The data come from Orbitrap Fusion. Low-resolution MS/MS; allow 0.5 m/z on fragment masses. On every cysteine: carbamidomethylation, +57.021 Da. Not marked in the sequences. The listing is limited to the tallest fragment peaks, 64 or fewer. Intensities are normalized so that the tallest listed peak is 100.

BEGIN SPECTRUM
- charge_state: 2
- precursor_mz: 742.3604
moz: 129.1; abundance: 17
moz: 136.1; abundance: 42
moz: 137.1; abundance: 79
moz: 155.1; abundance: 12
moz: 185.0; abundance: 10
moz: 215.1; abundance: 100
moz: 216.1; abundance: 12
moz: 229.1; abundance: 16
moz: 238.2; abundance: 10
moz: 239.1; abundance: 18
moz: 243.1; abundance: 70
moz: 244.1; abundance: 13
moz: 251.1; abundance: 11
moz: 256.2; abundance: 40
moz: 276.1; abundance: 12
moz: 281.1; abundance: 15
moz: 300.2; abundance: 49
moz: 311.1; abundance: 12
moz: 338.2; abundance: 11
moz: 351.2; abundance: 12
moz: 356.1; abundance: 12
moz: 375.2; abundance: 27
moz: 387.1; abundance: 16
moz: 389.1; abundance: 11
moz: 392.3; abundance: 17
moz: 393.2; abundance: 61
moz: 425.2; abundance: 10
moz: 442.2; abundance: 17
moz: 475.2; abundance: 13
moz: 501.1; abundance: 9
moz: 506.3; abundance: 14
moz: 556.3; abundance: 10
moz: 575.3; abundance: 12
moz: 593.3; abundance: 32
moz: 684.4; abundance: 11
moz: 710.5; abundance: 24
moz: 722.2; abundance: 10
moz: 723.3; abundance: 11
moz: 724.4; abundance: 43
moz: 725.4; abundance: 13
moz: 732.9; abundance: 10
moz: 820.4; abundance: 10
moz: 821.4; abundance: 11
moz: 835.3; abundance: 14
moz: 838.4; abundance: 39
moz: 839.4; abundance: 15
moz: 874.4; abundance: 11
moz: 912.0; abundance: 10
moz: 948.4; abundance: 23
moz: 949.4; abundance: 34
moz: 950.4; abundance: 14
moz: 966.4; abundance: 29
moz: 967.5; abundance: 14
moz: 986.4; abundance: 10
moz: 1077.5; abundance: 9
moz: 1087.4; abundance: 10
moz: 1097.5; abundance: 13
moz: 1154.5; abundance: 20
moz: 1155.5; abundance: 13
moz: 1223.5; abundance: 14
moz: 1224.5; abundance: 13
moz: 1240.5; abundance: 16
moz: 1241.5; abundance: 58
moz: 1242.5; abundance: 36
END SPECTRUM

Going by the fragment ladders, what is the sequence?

Since the precursor at m/z 742.3604 has charge 2+, its neutral mass is 1482.706 Da.

y ions read from the C-terminal end; the starting point is water plus a proton (19.018):
y? 155.1: +136.1 = a gap, not read here
y? 256.2: +101.1 = T
y? 393.2: +137.0 = H
y? 506.3: +113.1 = L/I
y? 593.3: +87.0 = S
y? 724.4: +131.1 = M
y? 838.4: +114.0 = N
y? 966.4: +128.0 = K/Q
y? 1097.5: +131.1 = M
y? 1154.5: +57.0 = G
y? 1241.5: +87.0 = S
Last y ion to MH+: 242.2 = maybe E + L/I, or K/Q + N; order not shown

Start at 1.007 (a proton) and follow the b series from the N-terminus:
b2 243.1: +242.1 = maybe E + L/I, or K/Q + N; order not shown
b4 387.1: +144.0 = maybe G + S; order not shown

Reading, N- to C-terminus: [242.1]SGM(K/Q)NMSLHT[136.1] (unresolved stretches are given as masses). Any L could be I.

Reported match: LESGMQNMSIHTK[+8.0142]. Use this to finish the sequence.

- LE: calculated 242.127, observed 242.1
- K[+8.0142]: calculated 136.109, observed 136.1
Its calculated mass is 1482.705 Da, and the precursor gives 1482.706.

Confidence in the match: secure, 99%
Annotated peaks: 155.1 -> y1; 256.2 -> y2; 393.2 -> y3; 506.3 -> y4; 593.3 -> y5; 724.4 -> y6; 838.4 -> y7; 966.4 -> y8; 1097.5 -> y9; 1154.5 -> y10; 1241.5 -> y11; 243.1 -> b2; 387.1 -> b4; 137.1 -> y1-18; 239.1 -> y2-17; 375.2 -> y3-18; 575.3 -> y5-18; 820.4 -> y7-18; 821.4 -> y7-17; 948.4 -> y8-18; 949.4 -> y8-17; 1223.5 -> y11-18; 874.4 -> b8-17; 215.1 -> a2; 725.4 -> y6 13C; 839.4 -> y7 13C; 950.4 -> y8-17 13C; 967.5 -> y8 13C; 1155.5 -> y10 13C; 1242.5 -> y11 13C